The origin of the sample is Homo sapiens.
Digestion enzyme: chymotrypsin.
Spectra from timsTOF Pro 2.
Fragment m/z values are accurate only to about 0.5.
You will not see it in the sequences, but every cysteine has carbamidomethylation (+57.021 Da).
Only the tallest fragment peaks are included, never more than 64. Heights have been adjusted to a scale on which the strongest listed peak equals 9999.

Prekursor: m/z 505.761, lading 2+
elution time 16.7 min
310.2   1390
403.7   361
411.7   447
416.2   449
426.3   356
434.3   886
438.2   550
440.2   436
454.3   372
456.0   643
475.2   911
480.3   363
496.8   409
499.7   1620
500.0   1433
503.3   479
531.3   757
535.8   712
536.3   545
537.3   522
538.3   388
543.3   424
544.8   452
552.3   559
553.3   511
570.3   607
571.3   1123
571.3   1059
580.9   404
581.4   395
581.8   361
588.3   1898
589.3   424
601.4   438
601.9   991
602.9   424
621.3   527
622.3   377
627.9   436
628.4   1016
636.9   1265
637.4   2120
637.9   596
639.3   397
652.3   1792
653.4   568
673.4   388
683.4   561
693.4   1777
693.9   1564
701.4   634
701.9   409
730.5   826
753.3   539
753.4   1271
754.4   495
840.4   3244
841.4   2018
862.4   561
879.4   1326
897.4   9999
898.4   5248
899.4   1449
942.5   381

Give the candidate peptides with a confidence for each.
1) IGSTDNIKY | almost certain, 99%

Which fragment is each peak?
897.4 -> y8 | 898.4 -> y8 isotope | 840.4 -> y7 | 841.4 -> y7 isotope | 588.3 -> b6 | 652.3 -> y5 | 310.2 -> y2 | 879.4 -> y8-H2O | 753.4 -> y6 | 571.3 -> b6-NH3 | 701.4 -> b7 | 570.3 -> b6-H2O | 653.4 -> y5 isotope | 683.4 -> b7-H2O | 754.4 -> y6 isotope | 589.3 -> b6 isotope | 673.4 -> a7

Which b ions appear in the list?
b6 and b7.

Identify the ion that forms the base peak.
Peak at m/z 897.4, assigned y8: the last 8 residues (GSTDNIKY), charge 1+.

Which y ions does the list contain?
y2, y5, y6, y7 and y8.